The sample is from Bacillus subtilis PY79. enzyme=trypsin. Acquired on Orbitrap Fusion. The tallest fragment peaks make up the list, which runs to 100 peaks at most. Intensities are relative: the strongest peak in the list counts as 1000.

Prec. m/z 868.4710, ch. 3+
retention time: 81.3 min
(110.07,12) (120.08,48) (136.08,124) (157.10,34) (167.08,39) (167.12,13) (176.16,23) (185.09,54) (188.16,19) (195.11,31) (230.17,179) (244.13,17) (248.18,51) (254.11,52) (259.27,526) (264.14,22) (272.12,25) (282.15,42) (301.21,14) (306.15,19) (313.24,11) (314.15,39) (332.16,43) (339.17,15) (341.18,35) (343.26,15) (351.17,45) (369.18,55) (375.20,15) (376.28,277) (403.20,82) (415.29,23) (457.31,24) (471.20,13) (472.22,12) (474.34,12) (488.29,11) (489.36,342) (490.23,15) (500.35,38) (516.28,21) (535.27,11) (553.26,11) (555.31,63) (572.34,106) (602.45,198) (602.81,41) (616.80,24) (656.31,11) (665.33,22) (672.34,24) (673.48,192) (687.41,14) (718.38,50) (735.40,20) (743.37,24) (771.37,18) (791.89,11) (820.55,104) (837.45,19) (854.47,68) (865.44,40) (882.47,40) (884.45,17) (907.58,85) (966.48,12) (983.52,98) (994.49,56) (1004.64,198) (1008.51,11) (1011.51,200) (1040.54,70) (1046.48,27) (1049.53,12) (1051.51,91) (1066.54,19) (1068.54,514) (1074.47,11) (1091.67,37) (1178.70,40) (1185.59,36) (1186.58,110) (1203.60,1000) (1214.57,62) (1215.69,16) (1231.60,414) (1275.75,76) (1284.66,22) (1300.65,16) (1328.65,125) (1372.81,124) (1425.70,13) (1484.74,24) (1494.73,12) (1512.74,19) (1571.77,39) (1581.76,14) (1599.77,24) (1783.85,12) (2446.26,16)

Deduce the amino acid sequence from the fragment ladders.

The uncharged mass of the precursor at m/z 868.4710 (3+) is 2602.391 Da.

y ladder, read from the C-terminal end, beginning with water plus a proton (19.018):
y1 376.28: +357.26 = K(+229.16)
y2 489.36: +113.08 = L/I
y3 602.45: +113.09 = L/I
y4 673.48: +71.03 = A
y5 820.55: +147.07 = F
y6 907.58: +87.03 = S
y7 1004.64: +97.06 = P
y8 1091.67: +87.03 = S
y9 1178.70: +87.03 = S
y10 1275.75: +97.05 = P
y11 1372.81: +97.06 = P
Remainder from the last y ion to MH+: 1230.59 = an unread stretch

The b series is read from the N-terminus and starts from a proton (1.007):
b1 301.21: +300.20 = A with the terminal +229.16
b2 457.31: +156.10 = R
b3 572.34: +115.03 = D
b4 735.40: +163.06 = Y
b5 882.47: +147.07 = F
b6 1011.51: +129.04 = E
b7 1068.54: +57.03 = G
b8 1231.60: +163.06 = Y
b9 1328.65: +97.05 = P
b10 1425.70: +97.05 = P
b11 1512.74: +87.04 = S
b12 1599.77: +87.03 = S
b14 1783.85: +184.08 = a gap consistent with P + S

The peptide in the match is (+229.16)-ARDYFEGYPPSSPSFAILK(+229.16), at 2602.384 Da by calculation. These steps cannot tell L from I.

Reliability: 0.99
Fragment matches: 1203.60 a8, 1068.54 b7, 1231.60 b8, 489.36 y2, 376.28 y1, 1011.51 b6, 602.45 y3, 1004.64 y7, 673.48 y4, 230.17 whole tag, 1328.65 b9, 136.08 immonium Y, 1372.81 y11, 572.34 b3, 820.55 y5, 983.52 a6, 1051.51 b7-NH3, 907.58 y6, 403.20 int PSFA, 1275.75 y10, 1040.54 a7, 854.47 a5, 555.31 b3-NH3, 1214.57 b8-NH3, 994.49 b6-NH3, 369.18 int PPSS, 185.09 int PS, 254.11 int PSS-H2O, 718.38 b4-NH3, 120.08 immonium F, 332.16 int PSF, 282.15 int PPS, 865.44 b5-NH3, 1178.70 y9, 882.47 b5, 1571.77 a12, 167.08 int PS-H2O, 314.15 int PSF-H2O, 1091.67 y8, 157.10 int PS-CO, 195.11 int PP, 272.12 int PSS, 457.31 b2, 1599.77 b12, 1484.74 a11, 264.14 int PPS-H2O, 516.28 int PSFAI, 735.40 b4, 1512.74 b11, 306.15 int SFA, 1300.65 a9, 301.21 b1, 1581.76 b12-H2O, 167.12 int PP-CO, 1425.70 b10, 1494.73 b11-H2O, 1783.85 b14, 553.26 int PPSSPS